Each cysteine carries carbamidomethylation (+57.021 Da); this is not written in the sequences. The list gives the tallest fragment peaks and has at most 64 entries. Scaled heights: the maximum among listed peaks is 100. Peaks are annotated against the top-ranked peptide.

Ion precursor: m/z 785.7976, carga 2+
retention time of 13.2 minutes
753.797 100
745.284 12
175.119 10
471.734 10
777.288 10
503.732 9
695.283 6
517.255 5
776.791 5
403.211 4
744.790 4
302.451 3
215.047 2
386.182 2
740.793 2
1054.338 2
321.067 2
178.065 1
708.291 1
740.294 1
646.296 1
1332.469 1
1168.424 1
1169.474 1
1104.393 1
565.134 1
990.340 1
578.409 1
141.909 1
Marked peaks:
| m/z | ion |
|---|---|
| 175.119 | y1 |
| 403.211 | y3 |
| 517.255 | y4 |
| 646.296 | y5 |
| 503.732 | y8++ |
| 321.067 | b2 |
| 565.134 | b4 |
| 1054.338 | b8 |
| 386.182 | y3-NH3 |
| 471.734 | y8-CH4SO++ |
| 990.340 | b8-CH4SO |
| 1332.469 | b11-CH4SO |
| 753.797 | precursor-CH4SO++ |
| 776.791 | precursor-H2O++ |
| 777.288 | precursor-NH3++ |
Proposed peptide: CCEDGM[Oxidation]RENPMR (prob. 99%)
Calculated monoisotopic mass: 1569.5793 Da
Share of listed intensity explained: 81%
Bonds covered: 6 of 11
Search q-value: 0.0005
From protein: Complement C3 (C3, P01024)
Residues: 693-704
Residues whose order the peaks leave open: E3-D4, G5-R7, P10-M11

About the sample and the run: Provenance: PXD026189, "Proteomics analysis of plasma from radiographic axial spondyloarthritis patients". The biological source of the sample is Homo sapiens. Plasma proteomics of biologic-naive axial spondyloarthritis patients before and during treatment with the TNF inhibitor adalimumab, sampled at baseline, day 3-5, week 2 and week 14. Patients were classified as responders or non-responders by ASAS20 at week 14 to find markers of treatment effect and response. Sample details: material: depleted plasma; time: baseline; treatment: none (pre-treatment); clinical group: axial spondyloarthritis, non-responder. Protein digestion was performed with trypsin. Spectra were acquired on Q Exactive HF.